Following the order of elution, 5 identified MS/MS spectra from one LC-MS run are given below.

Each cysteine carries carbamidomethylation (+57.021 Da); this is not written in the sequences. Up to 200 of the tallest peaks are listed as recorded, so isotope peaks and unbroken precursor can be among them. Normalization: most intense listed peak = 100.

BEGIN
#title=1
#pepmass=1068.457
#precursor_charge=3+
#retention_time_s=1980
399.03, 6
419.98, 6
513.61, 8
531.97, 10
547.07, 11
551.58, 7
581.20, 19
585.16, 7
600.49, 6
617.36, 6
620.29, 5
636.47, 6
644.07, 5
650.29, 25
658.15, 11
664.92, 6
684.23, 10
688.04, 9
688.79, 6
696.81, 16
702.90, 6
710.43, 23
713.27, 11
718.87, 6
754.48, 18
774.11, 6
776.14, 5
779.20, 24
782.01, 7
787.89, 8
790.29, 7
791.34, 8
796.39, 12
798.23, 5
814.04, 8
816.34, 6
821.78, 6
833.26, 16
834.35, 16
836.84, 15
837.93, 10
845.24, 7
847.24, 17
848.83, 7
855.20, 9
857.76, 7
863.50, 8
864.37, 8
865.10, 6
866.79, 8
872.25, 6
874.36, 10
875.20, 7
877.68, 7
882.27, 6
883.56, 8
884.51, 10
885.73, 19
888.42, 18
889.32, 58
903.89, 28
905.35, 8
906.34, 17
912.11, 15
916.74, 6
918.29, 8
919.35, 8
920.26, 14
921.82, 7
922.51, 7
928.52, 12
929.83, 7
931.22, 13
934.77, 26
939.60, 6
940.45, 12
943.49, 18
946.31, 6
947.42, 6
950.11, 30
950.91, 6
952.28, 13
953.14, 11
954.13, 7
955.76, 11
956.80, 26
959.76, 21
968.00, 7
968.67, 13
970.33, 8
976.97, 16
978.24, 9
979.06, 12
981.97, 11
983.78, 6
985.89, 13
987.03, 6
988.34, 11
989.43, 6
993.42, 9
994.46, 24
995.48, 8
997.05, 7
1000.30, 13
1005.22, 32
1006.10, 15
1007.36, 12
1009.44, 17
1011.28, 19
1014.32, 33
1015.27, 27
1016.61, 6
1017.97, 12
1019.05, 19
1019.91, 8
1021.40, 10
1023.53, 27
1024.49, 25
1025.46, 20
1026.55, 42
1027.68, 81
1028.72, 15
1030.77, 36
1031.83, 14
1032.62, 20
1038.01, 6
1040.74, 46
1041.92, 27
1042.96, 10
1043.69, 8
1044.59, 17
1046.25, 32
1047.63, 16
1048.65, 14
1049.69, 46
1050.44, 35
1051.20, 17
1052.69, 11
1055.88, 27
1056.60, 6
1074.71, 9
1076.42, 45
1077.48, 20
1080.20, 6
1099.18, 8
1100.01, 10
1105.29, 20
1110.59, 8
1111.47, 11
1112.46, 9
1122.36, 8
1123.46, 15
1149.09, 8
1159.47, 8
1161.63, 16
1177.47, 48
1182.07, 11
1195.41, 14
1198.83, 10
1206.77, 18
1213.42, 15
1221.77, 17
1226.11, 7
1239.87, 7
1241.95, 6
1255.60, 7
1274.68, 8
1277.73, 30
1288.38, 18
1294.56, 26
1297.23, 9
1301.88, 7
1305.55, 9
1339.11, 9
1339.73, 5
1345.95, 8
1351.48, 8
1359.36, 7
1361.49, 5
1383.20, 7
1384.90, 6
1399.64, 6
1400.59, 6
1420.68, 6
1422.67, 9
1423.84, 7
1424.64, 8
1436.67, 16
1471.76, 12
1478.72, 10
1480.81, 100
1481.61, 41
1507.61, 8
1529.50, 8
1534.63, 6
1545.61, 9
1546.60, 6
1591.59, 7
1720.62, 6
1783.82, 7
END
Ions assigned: 650.29: y5+, 779.20: y6+ +E, 1076.42: y9+ +PEA, 1177.47: y10+ +T, 1305.55: y11+ +Q, 1420.68: y12+ +D, 1534.63: y14+ +GG, 1591.59: y15+ +G, 912.11: y18++ +GSS, 1545.61: y33++, 1030.77: y33+++, 994.46: b11+, 1122.36: b13+ +AG, 1294.56: b15+ +GD, 1783.82: b22+, 950.11: b23++ +D, 1014.32: b24++ +Q, 1277.73: b29++, 1480.81: b32++ +YQD, 1159.47: y10-H2O+, 791.34: b8-H2O+, 905.35: b10-H2O+, 995.48: b11+ isotope, 1077.48: y9+ isotope
Possible peptides: {"IGQHMQGGGGAAGGDSGSSGGGDQTPEAEYQDPK": "90%"}
Elemental formula: C128H195N41O54S | Theoretical neutral mass: 3202.3494 Da

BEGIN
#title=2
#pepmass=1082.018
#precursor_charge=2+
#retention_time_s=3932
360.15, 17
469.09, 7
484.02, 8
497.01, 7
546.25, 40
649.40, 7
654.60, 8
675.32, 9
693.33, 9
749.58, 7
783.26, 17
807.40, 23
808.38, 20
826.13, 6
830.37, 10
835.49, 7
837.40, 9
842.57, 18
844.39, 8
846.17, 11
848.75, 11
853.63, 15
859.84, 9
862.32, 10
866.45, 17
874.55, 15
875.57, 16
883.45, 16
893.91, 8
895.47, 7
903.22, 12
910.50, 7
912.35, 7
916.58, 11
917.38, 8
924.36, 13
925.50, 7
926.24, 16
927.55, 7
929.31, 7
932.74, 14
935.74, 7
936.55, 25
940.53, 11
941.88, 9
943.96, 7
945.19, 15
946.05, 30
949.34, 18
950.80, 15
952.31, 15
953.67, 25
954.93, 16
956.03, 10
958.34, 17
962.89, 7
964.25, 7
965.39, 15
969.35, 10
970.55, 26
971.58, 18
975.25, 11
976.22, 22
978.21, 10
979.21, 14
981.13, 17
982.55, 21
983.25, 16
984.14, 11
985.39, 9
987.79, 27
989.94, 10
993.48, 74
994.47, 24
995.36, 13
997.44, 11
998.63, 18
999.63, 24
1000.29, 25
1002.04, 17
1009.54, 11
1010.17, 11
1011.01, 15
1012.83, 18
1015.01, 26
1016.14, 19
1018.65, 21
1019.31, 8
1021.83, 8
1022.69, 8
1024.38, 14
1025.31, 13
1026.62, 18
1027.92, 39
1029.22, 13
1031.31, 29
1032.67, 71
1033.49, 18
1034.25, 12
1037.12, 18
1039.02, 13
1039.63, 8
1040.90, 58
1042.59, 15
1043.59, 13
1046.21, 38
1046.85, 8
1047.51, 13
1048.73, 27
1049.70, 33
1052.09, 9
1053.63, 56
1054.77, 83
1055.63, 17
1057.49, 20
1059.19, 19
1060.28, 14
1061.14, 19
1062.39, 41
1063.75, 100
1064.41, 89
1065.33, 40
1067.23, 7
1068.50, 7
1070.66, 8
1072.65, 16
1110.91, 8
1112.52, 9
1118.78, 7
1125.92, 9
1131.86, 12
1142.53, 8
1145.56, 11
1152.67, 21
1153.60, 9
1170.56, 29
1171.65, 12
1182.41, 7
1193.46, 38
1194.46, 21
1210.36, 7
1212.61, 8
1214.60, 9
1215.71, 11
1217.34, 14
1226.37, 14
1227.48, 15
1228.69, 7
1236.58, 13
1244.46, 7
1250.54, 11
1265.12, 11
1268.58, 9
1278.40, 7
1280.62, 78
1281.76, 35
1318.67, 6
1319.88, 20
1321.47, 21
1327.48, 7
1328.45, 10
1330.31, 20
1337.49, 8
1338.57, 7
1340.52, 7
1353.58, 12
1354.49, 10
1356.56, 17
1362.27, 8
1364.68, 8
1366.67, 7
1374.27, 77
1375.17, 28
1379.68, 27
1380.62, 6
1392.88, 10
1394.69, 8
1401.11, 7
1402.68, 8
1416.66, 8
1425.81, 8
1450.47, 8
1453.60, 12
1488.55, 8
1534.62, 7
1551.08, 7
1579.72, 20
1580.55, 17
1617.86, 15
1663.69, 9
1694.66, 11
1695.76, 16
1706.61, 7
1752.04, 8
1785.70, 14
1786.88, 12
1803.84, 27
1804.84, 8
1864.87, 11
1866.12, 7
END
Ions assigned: 360.15: y3+ +GQR, 546.25: y5+ +SV, 693.33: y6+ +F, 807.40: y7+ +N, 936.55: y8+ +E, 993.48: y9+ +G, 1064.41: y10+ +A, 1193.46: y11+ +E, 1280.62: y12+ +S, 1379.68: y13+ +V, 1579.72: y15+ +AE, 1694.66: y16+ +D, 1864.87: y18+ +GL, 883.45: b9+, 970.55: b10+ +S, 1170.56: b12+ +EA, 1356.56: b14+ +GE, 1803.84: b18+, 675.32: y6-H2O+, 1047.51: y10-NH3+, 866.45: b9-NH3+, 1453.60: b15-NH3+, 1142.53: a12+, 971.58: b10+ isotope, 994.47: y9+ isotope, 1065.33: y10+ isotope, 1171.65: b12+ isotope, 1194.46: y11+ isotope, 1281.76: y12+ isotope, 1380.62: y13+ isotope, 1580.55: y15+ isotope, 1804.84: b18+ isotope
Possible peptides: {"NALGLDAEVSEAGENFSVGQR": "99%"}
Elemental formula: C90H143N27O35 | Theoretical neutral mass: 2162.0240 Da

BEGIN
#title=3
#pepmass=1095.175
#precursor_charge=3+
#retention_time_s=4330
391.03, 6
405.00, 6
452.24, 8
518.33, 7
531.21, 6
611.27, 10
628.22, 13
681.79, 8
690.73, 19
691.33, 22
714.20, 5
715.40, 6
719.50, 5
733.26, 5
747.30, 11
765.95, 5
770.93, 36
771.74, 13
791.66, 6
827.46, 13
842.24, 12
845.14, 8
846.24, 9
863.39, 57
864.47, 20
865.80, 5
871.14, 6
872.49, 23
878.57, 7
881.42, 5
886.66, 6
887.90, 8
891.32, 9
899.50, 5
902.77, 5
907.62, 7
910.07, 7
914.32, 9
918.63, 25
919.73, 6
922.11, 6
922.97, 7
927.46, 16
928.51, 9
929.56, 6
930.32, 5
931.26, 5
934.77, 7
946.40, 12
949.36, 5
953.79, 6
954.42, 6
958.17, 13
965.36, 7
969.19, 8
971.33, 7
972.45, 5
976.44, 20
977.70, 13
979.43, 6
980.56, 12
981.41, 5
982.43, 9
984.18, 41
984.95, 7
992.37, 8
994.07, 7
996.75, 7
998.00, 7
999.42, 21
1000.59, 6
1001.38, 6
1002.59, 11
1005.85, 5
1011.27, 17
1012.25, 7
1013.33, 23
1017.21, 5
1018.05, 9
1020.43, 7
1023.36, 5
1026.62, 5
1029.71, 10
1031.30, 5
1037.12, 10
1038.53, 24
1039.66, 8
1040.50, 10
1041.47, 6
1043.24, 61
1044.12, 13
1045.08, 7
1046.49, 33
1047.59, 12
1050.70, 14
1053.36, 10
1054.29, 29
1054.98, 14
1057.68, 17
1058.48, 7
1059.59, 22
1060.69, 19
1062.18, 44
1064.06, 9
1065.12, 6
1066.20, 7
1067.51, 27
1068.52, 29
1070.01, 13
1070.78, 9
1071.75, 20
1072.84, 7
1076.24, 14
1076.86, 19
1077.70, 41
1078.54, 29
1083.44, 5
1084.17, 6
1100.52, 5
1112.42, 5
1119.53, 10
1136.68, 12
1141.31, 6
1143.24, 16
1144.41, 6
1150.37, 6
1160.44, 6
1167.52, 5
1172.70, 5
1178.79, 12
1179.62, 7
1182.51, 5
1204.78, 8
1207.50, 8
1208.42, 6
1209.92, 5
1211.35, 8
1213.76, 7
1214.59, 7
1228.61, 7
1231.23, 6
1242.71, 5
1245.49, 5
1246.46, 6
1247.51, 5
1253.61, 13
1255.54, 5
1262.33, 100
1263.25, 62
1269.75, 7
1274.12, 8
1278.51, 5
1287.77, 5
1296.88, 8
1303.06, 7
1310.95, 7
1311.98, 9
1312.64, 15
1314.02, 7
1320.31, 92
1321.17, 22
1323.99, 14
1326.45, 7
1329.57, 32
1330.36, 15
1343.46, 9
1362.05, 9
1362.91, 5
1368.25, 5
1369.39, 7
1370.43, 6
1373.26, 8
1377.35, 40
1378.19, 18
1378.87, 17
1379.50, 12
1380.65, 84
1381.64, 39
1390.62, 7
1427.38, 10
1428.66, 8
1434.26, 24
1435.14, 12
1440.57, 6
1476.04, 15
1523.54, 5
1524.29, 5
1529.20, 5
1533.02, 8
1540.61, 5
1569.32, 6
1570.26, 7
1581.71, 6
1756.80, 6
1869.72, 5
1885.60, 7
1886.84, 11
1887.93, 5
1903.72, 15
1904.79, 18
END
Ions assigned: 452.24: y4+, 863.39: y8+, 976.44: y9+ +L, 1380.65: y12+ +PFC, 690.73: y12++, 747.30: y13++ +L, 872.49: y15++ +YS, 1143.24: y19++, 1207.50: y20++ +E, 1320.31: y22++ +PQ, 918.63: y23+++ +N, 1434.26: y24++ +N, 1043.24: y26+++ +PY, 1062.18: y27+++ +G, 531.21: b5+, 999.42: b9+, 1100.52: b10+ +T, 1540.61: b13+ +YNY, 770.93: b13++, 1903.72: b16+ +YSL, 846.24: y8-NH3+, 628.22: b6-NH3+, 1377.35: y23++ or b12+, 864.47: y8+ isotope, 1000.59: b9+ isotope, 1381.64: y12+ isotope, 1904.79: b16+ isotope
Possible peptides: {"VGPYNNPQETYNYYSLPFCLPAENPAHK": "90%"}
Elemental formula: C150H211N37O45S | Theoretical neutral mass: 3282.5080 Da

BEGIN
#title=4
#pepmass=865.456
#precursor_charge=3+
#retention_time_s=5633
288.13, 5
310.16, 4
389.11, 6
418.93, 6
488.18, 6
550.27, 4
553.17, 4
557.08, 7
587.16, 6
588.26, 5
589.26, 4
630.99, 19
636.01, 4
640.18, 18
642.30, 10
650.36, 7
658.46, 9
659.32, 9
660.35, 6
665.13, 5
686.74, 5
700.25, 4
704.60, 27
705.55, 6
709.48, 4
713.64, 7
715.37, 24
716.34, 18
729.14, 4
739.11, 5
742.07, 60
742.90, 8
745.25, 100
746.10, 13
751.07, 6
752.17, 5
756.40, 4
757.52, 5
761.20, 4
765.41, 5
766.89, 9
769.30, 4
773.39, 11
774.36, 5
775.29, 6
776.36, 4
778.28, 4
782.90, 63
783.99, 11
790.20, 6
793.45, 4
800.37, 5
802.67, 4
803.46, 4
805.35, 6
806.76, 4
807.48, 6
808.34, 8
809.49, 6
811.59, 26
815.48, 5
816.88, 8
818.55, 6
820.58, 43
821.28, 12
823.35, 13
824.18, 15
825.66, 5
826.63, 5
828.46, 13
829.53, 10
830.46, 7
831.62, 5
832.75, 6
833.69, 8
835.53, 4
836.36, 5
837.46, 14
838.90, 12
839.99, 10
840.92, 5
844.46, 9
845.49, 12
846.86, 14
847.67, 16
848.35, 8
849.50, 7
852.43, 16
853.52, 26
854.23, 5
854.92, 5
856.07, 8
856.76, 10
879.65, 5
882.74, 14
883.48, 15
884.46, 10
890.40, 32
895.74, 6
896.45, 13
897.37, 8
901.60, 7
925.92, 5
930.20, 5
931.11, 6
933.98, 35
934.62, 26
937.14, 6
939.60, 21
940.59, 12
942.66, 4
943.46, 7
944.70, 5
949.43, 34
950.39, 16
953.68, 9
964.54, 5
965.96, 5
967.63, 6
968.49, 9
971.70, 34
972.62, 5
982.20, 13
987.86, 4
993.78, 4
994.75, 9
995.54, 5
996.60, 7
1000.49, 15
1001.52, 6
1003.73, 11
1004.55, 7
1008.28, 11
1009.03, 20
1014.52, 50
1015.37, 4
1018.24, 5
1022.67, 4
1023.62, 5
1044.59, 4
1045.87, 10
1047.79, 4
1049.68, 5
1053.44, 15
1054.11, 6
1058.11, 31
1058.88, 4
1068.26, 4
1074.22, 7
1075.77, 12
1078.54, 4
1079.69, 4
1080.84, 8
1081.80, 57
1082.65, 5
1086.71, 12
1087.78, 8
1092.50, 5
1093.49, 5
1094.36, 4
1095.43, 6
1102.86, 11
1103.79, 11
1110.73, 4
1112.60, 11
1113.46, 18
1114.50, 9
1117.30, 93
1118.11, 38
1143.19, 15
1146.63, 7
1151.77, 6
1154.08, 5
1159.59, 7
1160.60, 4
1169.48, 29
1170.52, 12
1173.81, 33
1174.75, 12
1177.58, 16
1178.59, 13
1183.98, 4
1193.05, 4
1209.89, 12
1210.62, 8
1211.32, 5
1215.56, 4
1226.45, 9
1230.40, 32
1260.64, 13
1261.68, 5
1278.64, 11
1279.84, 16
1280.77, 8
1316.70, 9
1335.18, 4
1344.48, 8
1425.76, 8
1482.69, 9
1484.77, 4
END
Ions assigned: 310.16: y2+ +YK, 765.41: y6+, 949.43: y8+ +SP, 1112.60: y9+ +Y, 1169.48: y10+ +G, 1316.70: y11+ +F, 1045.87: y18++, 745.25: b7+, 1078.54: b10+ +FAD, 1177.58: b11+ +V, 1278.64: b12+ +T, 1425.76: b13+ +F, 1482.69: b14+ +G, 742.07: b14++, 823.35: b15++ +Y, 1143.19: b21++, 844.46: y7-H2O+, 630.99: b12-H2O++, 1086.71: b20++ or y19-H2O++, 746.10: b7+ isotope, 950.39: y8+ isotope, 1170.52: y10+ isotope, 1178.59: b11+ isotope
Possible peptides: {"LPPPVLQFADVTFGYSPDNLIYK": "90%"}
Elemental formula: C125H184N26O34 | Theoretical neutral mass: 2593.3468 Da

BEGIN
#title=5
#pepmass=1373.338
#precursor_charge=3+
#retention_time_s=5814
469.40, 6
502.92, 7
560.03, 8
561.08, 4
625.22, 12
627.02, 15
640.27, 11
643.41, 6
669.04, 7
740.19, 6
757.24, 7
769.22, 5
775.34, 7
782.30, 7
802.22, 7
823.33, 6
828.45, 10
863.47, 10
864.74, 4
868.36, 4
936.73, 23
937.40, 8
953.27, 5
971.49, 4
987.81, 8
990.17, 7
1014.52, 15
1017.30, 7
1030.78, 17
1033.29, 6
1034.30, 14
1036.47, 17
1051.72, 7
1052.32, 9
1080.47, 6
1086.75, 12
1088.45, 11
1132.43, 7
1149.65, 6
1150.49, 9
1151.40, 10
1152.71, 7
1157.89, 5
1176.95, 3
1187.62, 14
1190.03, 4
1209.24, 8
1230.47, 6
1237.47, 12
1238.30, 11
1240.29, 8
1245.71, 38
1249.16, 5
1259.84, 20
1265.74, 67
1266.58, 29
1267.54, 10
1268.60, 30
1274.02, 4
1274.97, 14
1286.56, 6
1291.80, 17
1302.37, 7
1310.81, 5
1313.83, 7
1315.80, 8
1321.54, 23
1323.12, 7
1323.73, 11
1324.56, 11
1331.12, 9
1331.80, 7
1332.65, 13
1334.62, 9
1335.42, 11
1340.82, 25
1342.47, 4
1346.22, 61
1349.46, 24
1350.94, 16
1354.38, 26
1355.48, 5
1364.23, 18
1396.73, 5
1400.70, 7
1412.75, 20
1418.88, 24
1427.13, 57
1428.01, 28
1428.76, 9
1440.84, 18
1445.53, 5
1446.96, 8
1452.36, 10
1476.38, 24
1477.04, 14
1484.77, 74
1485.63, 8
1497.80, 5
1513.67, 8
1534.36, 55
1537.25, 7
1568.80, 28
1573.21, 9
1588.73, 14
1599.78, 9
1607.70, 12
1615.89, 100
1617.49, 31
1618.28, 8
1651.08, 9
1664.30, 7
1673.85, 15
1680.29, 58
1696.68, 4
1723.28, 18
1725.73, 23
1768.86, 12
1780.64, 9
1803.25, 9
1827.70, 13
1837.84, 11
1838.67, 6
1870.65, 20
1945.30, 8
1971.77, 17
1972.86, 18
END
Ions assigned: 640.27: y6+, 868.36: y8+ +ID, 1086.75: y10+ +AF, 1513.67: y14+, 1725.73: y16+ +PD, 863.47: y16++, 1080.47: y20++, 1427.13: y27++, 1484.77: y28++ +D, 1534.36: y29++ +V, 1615.89: y30++ +Y, 1723.28: y32++ +TL, 1780.64: y33++ +D, 775.34: b7+, 1150.49: b10+ +LYV, 1588.73: b14+, 1245.71: b23++, 1334.62: a12+, 1265.74: y24++ or b11+
Possible peptides: {"NPAYLDTLYVDPLIGPDTVSTM(+15.99)PDQALDAFIDHGTVAR": "99%"}
Elemental formula: C183H281N45O61S | Theoretical neutral mass: 4116.9990 Da

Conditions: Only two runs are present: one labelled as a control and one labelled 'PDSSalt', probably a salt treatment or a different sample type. Protease for the digest: trypsin. Fragmentation used: CID. Low-resolution MS/MS; allow 0.5 m/z on fragment masses.